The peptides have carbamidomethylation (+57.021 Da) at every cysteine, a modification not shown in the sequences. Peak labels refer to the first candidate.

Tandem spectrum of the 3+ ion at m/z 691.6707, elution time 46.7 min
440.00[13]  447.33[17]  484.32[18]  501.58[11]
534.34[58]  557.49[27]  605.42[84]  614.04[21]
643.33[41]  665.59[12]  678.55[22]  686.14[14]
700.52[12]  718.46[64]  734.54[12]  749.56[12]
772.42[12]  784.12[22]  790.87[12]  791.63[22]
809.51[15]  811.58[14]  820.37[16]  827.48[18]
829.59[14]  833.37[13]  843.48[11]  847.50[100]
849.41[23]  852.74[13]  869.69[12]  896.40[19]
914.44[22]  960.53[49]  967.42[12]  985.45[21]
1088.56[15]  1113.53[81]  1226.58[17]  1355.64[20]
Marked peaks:
447.33,y4
534.34,y5 +S
605.42,y6 +A
718.46,y7 +L
847.50,y8 +E
960.53,y9 +I
1088.56,y10 +Q
643.33,b6
827.48,b8 +PS
914.44,b9 +S
985.45,b10 +A
1113.53,b11 +Q
557.49,b11++
1226.58,b12 +I
614.04,b12++
1355.64,b13 +E
678.55,b13++
896.40,b9-H2O
967.42,b10-H2O
484.32,b10-H2O++
Interpretation: AHFGTEPSSAQIELASSQGR [very strong, 99%]
Formula: C87H137N27O32 | Share of listed intensity explained: 72% | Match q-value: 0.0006 | Taxon: Pogona vitticeps | Precursor neutral mass: 2071.990 Da | Order not shown by the fragments: A1-E6, P7-S8, S17-R20

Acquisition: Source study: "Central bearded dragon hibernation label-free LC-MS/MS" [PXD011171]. Taxon: Pogona vitticeps. The digestion used trypsin. Analysis was carried out on Orbitrap Fusion Lumos. Fragment m/z values are accurate only to about 0.5.